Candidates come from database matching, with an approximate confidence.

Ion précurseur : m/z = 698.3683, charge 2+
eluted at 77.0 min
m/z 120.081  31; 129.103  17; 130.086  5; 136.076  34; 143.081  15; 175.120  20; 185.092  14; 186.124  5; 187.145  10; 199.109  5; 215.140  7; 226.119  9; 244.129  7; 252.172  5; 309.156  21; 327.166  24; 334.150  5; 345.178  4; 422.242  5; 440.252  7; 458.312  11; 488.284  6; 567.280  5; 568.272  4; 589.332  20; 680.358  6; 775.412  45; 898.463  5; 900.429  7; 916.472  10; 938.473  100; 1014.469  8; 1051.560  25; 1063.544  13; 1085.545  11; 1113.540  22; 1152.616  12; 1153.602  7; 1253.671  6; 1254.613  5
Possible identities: no confident match

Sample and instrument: Proteolysis was carried out with trypsin. Spectra were acquired on Q Exactive HF.